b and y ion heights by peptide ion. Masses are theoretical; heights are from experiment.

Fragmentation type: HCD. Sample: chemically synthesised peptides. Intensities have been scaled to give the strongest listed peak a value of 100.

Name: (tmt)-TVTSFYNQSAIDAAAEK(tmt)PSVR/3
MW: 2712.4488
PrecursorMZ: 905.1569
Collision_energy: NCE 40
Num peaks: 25
175.119 41 y1
274.187 3 y2
331.218 56 b1
408.269 13 y5²⁺
430.286 38 b2
458.272 46 y4
508.309 4 y7²⁺
531.334 43 b3
579.346 24 y9²⁺
618.366 77 b4
765.434 100 b5
815.530 27 y5
928.498 56 b6
944.573 11 y6
1015.610 17 y7
1042.541 32 b7
1086.647 24 y8
1157.684 45 y9
1170.599 12 b8
1257.631 8 b9
1272.711 37 y10
1328.668 6 b10
1385.795 15 y11
1456.832 15 y12
1543.864 17 y13

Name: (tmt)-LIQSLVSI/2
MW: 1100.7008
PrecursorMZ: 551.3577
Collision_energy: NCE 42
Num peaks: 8
132.102 24 y1
219.134 43 y2
343.254 35 b1
456.338 48 b2
584.397 67 b3
671.429 100 b4
784.513 31 b5
883.581 4 b6

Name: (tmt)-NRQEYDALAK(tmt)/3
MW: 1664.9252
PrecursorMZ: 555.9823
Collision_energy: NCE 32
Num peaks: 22
250.661 4 b2²⁺
314.690 3 b3²⁺
344.213 1 b1
376.276 17 y1
379.211 17 b4²⁺
447.313 39 y2
460.743 5 b5²⁺
500.314 2 b2
518.256 100 b6²⁺
553.775 18 b7²⁺
560.397 15 y3
610.317 16 b8²⁺
631.434 43 y4
645.836 6 b9²⁺
746.461 6 y5
757.415 3 b4
909.524 5 y6
1035.506 4 b6
1106.543 3 b7
1166.625 1 y8
1219.627 2 b8
1290.664 2 b9

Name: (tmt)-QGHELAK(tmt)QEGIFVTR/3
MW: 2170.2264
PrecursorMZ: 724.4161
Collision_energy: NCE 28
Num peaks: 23
175.119 82 y1
276.167 11 y2
341.180 12 b4²⁺
358.229 43 b1
375.235 9 y3
415.250 20 b2
522.303 16 y4
552.309 14 b3
611.869 55 b7²⁺
653.888 21 y9²⁺
675.898 30 b8²⁺
689.406 30 y10²⁺
692.409 100 y6
740.420 88 b9²⁺
745.948 71 y11²⁺
768.930 16 b10²⁺
794.436 12 b5
810.470 36 y12²⁺
825.472 32 b11²⁺
865.473 11 b6
899.007 29 b12²⁺
907.510 71 y14²⁺
948.541 29 b13²⁺

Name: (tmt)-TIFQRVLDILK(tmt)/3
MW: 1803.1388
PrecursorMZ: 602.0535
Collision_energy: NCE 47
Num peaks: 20
331.218 62 b1
376.276 100 y1
438.269 27 b5²⁺
444.302 92 b2
487.803 5 b6²⁺
489.360 60 y2
544.345 5 b7²⁺
591.370 61 b3
601.858 70 b8²⁺
602.444 50 y3
658.400 5 b9²⁺
680.929 3 y9²⁺
717.471 25 y4
719.429 27 b4
737.471 8 y10²⁺
830.555 20 y5
875.530 2 b5
929.623 8 y6
1202.709 8 b8
1473.935 2 y10

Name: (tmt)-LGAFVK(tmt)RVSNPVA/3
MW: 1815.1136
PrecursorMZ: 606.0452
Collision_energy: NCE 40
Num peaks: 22
189.123 17 y2
286.176 78 y3
343.254 72 b1
400.219 6 y4
400.276 28 b2
471.313 86 b3
537.857 81 b6²⁺
550.343 6 y8²⁺
599.877 6 y9²⁺
615.908 8 b7²⁺
618.381 100 b4
665.442 14 b8²⁺
673.411 28 y10²⁺
708.958 28 b9²⁺
717.450 33 b5
737.441 89 y12²⁺
742.421 17 y7
765.980 94 b10²⁺
814.506 8 b11²⁺
1198.747 6 y9
1345.815 6 y10
1473.874 6 y12

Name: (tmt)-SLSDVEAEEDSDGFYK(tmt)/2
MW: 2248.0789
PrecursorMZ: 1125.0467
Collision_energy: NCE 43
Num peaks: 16
317.202 45 b1
376.276 29 y1
430.286 20 b2
517.318 11 b3
539.339 19 y2
632.345 100 b4
686.407 5 y3
731.414 17 b5
743.429 25 y4
858.456 3 y5
860.456 27 b6
931.493 9 b7
945.488 7 y6
1060.536 6 b8
1189.557 2 y8
1304.605 2 b10

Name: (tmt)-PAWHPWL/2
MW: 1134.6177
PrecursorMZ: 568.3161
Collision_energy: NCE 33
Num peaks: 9
318.181 26 y2
361.203 40 b4²⁺
398.260 21 b2
409.729 9 b5²⁺
415.234 54 y3
502.769 9 b6²⁺
552.293 1 y4
584.339 52 b3
721.398 100 b4

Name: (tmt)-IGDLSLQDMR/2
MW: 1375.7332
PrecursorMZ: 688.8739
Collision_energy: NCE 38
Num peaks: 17
175.119 25 y1
306.159 100 y2
343.254 12 b1
400.276 4 b2
421.186 2 y3
515.303 28 b3
549.245 1 y4
628.387 7 b4
662.329 1 y5
715.419 12 b5
749.361 2 y6
828.503 5 b6
862.445 14 y7
956.561 4 b7
1034.494 7 y9
1071.588 17 b8
1202.629 2 b9

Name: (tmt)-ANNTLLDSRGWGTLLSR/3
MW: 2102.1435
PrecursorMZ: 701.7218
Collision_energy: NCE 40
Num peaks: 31
175.119 36 y1
262.151 7 y2
301.207 13 b1
375.235 4 y3
415.250 10 b2
488.319 4 y4
523.299 3 y9²⁺
529.293 17 b3
566.815 100 y10²⁺
589.367 5 y5
607.838 3 b9²⁺
624.328 2 y11²⁺
630.341 29 b4
646.388 20 y6
737.412 2 y13²⁺
743.425 21 b5
757.899 4 b12²⁺
787.936 3 y14²⁺
808.423 12 b13²⁺
832.468 8 y7
844.958 1 y15²⁺
856.509 9 b6
864.965 8 b14²⁺
889.489 32 y8
901.979 4 y16²⁺
921.507 3 b15²⁺
965.023 7 b16²⁺
971.536 33 b7
1058.568 2 b8
1132.622 2 y10
1457.770 1 b11

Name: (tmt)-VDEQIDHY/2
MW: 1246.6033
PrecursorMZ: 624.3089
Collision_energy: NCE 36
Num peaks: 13
182.081 2 y1
319.140 25 y2
329.239 7 b1
434.167 8 y3
444.266 22 b2
533.772 14 b7²⁺
547.251 2 y4
573.308 24 b3
701.367 65 b4
804.352 1 y6
814.451 18 b5
919.379 1 y7
929.478 100 b6

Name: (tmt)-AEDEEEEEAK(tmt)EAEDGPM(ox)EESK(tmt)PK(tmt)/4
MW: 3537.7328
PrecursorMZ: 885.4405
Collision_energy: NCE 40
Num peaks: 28
301.207 18 b1
376.276 20 y1
415.797 6 y3²⁺
430.250 17 b2
459.313 18 y4²⁺
473.328 100 y2
523.834 10 y5²⁺
545.277 52 b3
588.355 4 y6²⁺
674.319 19 b4
738.910 4 y9²⁺
803.362 24 b5
809.896 15 b10²⁺
830.586 6 y3
874.417 19 b11²⁺
896.464 4 y12²⁺
909.936 9 b12²⁺
917.618 12 y4
932.405 27 b6
974.457 12 b13²⁺
1031.971 40 b14²⁺
1046.661 7 y5
1060.481 11 b15²⁺
1061.447 26 b7
1175.704 3 y6
1190.490 27 b8
1261.527 18 b9
1582.239 3 b22²⁺

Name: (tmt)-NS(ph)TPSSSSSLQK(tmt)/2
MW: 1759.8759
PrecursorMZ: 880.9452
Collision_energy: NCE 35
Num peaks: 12
344.213 76 b1
376.276 75 y1
504.334 43 y2
511.211 15 b2
617.418 17 y3
704.450 18 y4
791.482 15 y5
878.514 15 y6
965.547 15 y7
1052.578 9 y8
1149.631 100 y9
1250.679 37 y10

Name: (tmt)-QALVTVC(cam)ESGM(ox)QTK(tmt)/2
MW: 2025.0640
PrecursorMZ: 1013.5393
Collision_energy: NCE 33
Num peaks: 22
358.229 73 b1
376.276 54 y1
429.266 71 b2
477.323 25 y2
542.350 100 b3
605.382 18 y3
641.418 90 b4
742.466 42 b5
809.439 5 y5
841.534 24 b6
896.471 9 y6
1001.565 11 b7
1025.513 4 y7
1130.608 8 b8
1185.544 13 y8
1217.640 7 b9
1274.661 5 b10
1284.613 5 y9
1385.660 12 y10
1421.697 6 b11
1484.729 4 y11
1668.850 5 y13